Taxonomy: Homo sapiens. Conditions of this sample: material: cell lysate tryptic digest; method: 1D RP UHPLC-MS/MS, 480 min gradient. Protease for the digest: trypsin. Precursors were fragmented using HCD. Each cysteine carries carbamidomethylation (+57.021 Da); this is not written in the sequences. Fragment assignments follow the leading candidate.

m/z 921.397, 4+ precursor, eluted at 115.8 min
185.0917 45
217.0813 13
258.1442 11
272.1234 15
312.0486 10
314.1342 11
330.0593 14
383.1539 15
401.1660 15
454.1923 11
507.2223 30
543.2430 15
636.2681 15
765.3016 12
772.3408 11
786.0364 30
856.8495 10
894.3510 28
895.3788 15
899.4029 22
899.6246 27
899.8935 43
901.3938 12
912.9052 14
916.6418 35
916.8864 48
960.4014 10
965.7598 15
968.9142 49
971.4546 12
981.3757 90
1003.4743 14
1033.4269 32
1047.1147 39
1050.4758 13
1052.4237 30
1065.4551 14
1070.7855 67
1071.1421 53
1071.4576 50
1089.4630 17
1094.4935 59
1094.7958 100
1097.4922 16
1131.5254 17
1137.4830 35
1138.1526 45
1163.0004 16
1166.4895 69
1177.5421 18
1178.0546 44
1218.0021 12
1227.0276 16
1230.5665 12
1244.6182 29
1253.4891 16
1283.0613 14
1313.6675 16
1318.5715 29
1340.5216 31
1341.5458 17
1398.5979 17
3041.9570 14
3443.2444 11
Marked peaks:
507.2223 → y4
636.2681 → y5 +E
765.3016 → y6 +E
383.1539 → y6²⁺
894.3510 → y7 +E
981.3757 → y8 +S
1052.4237 → y9 +A
1253.4891 → y11 +SN
1340.5216 → y12 +S
968.9142 → y17²⁺
1033.4269 → y18²⁺ +E
1097.4922 → y19²⁺ +K
1283.0613 → y22²⁺ +LEE
1318.5715 → y23²⁺ +A
1398.5979 → y24²⁺ +C
965.7598 → y25³⁺ +V
1047.1147 → y27³⁺ +DE
1070.7855 → y28³⁺ +A
1094.4935 → y29³⁺ +A
1137.4830 → y30³⁺ +E
1166.4895 → y31³⁺ +S
185.0917 → b2 +SP
272.1234 → b3 +S
401.1660 → b4 +E
543.2430 → b6 +AA
258.1442 → y2-H2O
960.4014 → y17-NH3²⁺
1218.0021 → y21-NH3²⁺
454.1923 → b5-H2O
1341.5458 → b13-H2O
912.9052 → b17-H2O²⁺
1163.0004 → b21-NH3²⁺
916.6418 → precursor-H2O⁴⁺
916.8864 → precursor-NH3⁴⁺
217.0813 → int SE
314.1342 → int PSE
Hits:
1) SPSEAADEVCALEEKEPQKNESSNASEEEACEK with an M+1 precursor, 90%
Modifications: only the fixed ones; Formula: C146H233N41O66S2; Intensity explained: 59%; Bond coverage: 20 of 32; Organism: Homo sapiens; Order taken from the database: S1-P2, D7-E8, L12-E14, P17-E21, S23-N24, A30-K33